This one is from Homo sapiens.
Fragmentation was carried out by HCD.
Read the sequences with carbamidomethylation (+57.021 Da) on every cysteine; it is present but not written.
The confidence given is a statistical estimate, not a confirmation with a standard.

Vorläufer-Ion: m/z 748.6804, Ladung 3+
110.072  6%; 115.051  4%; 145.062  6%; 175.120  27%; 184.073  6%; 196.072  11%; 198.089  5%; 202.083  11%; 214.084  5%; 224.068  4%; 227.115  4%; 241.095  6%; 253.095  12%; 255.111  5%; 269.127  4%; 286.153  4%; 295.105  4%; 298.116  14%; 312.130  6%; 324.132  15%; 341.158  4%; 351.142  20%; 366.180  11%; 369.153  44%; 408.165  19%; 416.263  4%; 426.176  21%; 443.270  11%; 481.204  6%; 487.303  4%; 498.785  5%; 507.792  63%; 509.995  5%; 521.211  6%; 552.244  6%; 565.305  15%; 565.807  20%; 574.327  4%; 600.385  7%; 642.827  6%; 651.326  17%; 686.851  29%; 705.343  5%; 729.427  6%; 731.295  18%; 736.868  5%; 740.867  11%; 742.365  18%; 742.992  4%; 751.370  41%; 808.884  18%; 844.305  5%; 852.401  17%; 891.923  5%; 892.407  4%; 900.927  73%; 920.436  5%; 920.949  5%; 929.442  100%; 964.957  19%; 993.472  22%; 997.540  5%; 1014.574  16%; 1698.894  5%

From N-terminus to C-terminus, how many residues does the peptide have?
It contains 23 residues.

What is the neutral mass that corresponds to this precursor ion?
The m/z less the proton mass (1.00728), all multiplied by 3, is 2243.019 Da.

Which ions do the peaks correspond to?
175.12 -> y1 +R | 416.26 -> y3 +LQ | 487.30 -> y4 +A | 600.39 -> y5 +L | 729.43 -> y6 +E | 443.27 -> y7++ +R | 1014.57 -> y8 +E | 507.79 -> y8++ | 565.31 -> y9++ +D | 651.33 -> y11++ +GD | 686.85 -> y12++ +A | 751.37 -> y13++ +E | 808.88 -> y14++ +D | 852.40 -> y15++ +S | 900.93 -> y16++ +P | 929.44 -> y17++ +G | 964.96 -> y18++ +A | 993.47 -> y19++ +G | 115.05 -> b2 +GG | 286.15 -> y2-NH3 | 997.54 -> y8-NH3 | 498.79 -> y8-H2O++ | 742.37 -> y13-H2O++ | 891.92 -> y16-H2O++ | 892.41 -> y16-NH3++ | 920.44 -> y17-H2O++ | 241.10 -> b4-H2O | 298.12 -> b5-H2O | 369.15 -> b6-H2O | 426.18 -> b7-H2O | 145.06 -> GS internal | 184.07 -> GGS-H2O internal | 202.08 -> GGS internal | 565.81 -> y9++ iso1

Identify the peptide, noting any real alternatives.
- GGGSGAGPSDEAGDDERELALQR - 99%

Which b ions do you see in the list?
b2.

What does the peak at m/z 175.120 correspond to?
Ion: y1. m/z: 175.120. Corresponds to the last residue (R), charge 1+.

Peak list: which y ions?
y1, y3, y4, y5, y6, y7, y8, y9, y11, y12, y13, y14, y15, y16, y17, y18 and y19.

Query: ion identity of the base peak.
The peak at m/z 929.442 comes from y17++, that is, the last 17 residues (GPSDEAGDDERELALQR), charge 2+.